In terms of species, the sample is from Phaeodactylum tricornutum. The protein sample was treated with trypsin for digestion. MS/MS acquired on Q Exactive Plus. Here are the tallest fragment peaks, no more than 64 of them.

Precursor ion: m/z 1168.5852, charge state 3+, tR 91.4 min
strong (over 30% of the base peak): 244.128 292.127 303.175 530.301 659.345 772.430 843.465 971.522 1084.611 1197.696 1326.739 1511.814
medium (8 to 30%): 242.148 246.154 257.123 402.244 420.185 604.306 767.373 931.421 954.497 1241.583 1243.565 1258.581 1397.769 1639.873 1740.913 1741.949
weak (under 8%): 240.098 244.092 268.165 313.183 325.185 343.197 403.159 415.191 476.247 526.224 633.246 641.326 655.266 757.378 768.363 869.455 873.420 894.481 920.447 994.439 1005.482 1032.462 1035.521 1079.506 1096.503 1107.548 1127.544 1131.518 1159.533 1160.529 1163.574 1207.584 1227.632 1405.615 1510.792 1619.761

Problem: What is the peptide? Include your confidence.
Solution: ALYQQYYNDVYTLQTQNAELIQALEQVGAR
Confidence: confident, 99%
Could also be: -

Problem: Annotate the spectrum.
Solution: 246.15 y2 | 303.18 y3 | 402.24 y4 | 530.30 y5 | 659.35 y6 | 772.43 y7 | 843.47 y8 | 971.52 y9 | 1084.61 y10 | 1197.70 y11 | 1326.74 y12 | 1397.77 y13 | 1511.81 y14 | 1639.87 y15 | 1740.91 y16 | 476.25 b4 | 604.31 b5 | 767.37 b6 | 1258.58 b10 | 641.33 y6-H2O | 954.50 y9-NH3 | 242.15 int. LQ | 257.12 int. QQ | 292.13 int. YQ | 313.18 int. IQA | 325.19 int. TLQ-H2O | 343.20 int. TLQ | 415.19 int. TQNA | 420.19 int. YQQ

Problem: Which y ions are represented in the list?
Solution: y2, y3, y4, y5, y6, y7, y8, y9, y10, y11, y12, y13, y14, y15 and y16.